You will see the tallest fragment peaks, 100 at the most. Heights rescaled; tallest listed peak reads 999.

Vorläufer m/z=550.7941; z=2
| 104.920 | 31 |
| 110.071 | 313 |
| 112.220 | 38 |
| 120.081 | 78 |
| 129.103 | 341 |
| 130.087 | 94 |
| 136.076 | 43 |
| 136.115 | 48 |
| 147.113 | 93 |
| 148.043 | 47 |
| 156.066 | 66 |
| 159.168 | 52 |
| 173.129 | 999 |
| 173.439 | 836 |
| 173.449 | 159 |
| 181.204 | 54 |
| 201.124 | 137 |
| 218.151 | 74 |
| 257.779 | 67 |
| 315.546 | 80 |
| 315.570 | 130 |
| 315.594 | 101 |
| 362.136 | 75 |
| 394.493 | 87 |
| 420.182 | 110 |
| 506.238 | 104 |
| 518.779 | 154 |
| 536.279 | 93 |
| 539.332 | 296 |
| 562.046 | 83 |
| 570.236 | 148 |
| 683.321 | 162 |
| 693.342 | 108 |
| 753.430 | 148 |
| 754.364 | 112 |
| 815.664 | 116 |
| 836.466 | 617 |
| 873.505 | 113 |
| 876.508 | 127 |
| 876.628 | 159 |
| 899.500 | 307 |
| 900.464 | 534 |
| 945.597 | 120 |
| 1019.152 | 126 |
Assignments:
147.113,y1 +K
218.151,y2 +A
539.332,y5 +AHL
753.430,y7 +DV
900.464,y8 +M(ox)
201.124,b2 +TV
129.103,y1-H2O
130.087,y1-NH3
836.466,y8-CH4SO
173.129,a2
110.071,Imm-H
Peptide call: TVM(ox)DVAHLAK
Certainty: confident
PTMs: oxidation on M3 | Molecular formula: C47H81N13O15S | Precursor mass error: +3.7 ppm | Matched intensity: 47% | Backbone bonds with an ion: 5 of 9 | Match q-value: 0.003 | Source protein: RRP12-like protein (RRP12, Q5JTH9) | Protein's organism: Homo sapiens

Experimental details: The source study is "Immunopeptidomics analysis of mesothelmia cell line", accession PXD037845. organism=Homo sapiens. The analysis was done without digesting the sample with a protease. Instrument: Orbitrap Fusion.